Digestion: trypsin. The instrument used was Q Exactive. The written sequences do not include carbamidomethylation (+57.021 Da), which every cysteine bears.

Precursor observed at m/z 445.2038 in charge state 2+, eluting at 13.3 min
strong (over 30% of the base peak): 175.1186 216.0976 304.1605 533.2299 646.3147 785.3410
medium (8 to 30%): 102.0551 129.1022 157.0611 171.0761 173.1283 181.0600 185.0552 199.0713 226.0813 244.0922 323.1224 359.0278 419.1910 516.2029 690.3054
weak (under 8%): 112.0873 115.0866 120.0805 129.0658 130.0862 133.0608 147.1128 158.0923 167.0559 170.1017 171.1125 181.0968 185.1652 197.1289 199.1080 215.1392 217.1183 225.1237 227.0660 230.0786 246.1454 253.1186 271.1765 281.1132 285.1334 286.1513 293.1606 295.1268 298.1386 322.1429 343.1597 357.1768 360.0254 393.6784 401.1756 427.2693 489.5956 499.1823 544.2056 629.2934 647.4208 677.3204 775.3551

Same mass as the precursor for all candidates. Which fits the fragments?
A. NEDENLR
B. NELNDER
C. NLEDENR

The answer is B, NELNDER. Ion matches (b and y): 4 for A, 8 for B and 4 for C.

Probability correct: 99%
Labelled peaks: immonium E 102.0551; immonium R-NH3 112.0873; y1-NH3 158.0923; y1 175.1186; a2 216.0976; b2-H2O 226.0813; b2-NH3 227.0660; internal ND 230.0786; b2 244.0922; y2-H2O 286.1513; y2 304.1605; internal LND 343.1597; b3 357.1768; y3-H2O 401.1756; y3 419.1910; y4-NH3 516.2029; y4 533.2299; y5-NH3 629.2934; y5 646.3147; y6 775.3551